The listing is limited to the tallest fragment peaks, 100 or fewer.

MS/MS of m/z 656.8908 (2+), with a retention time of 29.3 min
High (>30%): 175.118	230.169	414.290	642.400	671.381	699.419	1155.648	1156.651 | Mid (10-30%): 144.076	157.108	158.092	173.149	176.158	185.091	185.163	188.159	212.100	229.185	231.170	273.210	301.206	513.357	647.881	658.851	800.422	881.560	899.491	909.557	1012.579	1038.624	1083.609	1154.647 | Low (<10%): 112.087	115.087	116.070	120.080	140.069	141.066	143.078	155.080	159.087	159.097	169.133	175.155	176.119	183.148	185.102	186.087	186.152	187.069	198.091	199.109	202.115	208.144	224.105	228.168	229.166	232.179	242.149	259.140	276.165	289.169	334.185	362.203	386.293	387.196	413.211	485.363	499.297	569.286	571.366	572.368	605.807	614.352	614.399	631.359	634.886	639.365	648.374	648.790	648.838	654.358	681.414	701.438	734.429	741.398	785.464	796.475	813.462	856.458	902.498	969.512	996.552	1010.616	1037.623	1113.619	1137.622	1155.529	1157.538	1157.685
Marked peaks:
175.118,y1 +R
276.165,y2 +T
671.381,y6
800.422,y7 +E
899.491,y8 +V
1012.579,y9 +L
301.206,b1 +(+229.16)-A
414.290,b2 +L
513.357,b3 +V
642.400,b4 +E
699.419,b5 +G
796.475,b6 +P
909.557,b7 +L
1037.623,b8 +Q
157.108,y1-H2O
158.092,y1-NH3
259.140,y2-NH3
387.196,y3-NH3
499.297,y4-H2O
654.358,y6-NH3
681.414,b5-H2O
273.210,a1
386.293,a2
485.363,a3
881.560,a7
647.881,precursor-H2O 2+
648.374,precursor-NH3 2+
155.080,int. GP
187.069,int. EG
242.149,int. LQ
112.087,immonium R-NH3
230.169,tag ion
176.119,y1 iso1
1038.624,b8 iso1
Assignment: (+229.16)-ALVEGPLQTR, 50%; or (+229.16)-AIVEGPLQTR, 50%
These differ only by I and L, which have the same mass.
Precursor neutral mass: 1311.767 Da

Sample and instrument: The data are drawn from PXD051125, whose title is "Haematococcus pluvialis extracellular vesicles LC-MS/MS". The study profiles the proteins of extracellular vesicles isolated from the culture medium of the microalga Haematococcus pluvialis at three growth stages (green vegetative motile, green nonmotile, red nonmotile cyst), grown under high light and sodium acetate stress. Two biological replicates per stage were TMT-labelled, pooled, and fractionated by HPLC before LC-MS/MS. Sample conditions: organism: Haematococcus pluvialis; material: extracellular vesicles from culture medium; treatment: high light (350 µmol/m2/s) and sodium acetate (45 mM) stress; extract: exosome protein extraction kit, tryptic peptides; method: TMT labelling, HPLC fractionation, LC-MS/MS. Cleaved with trypsin.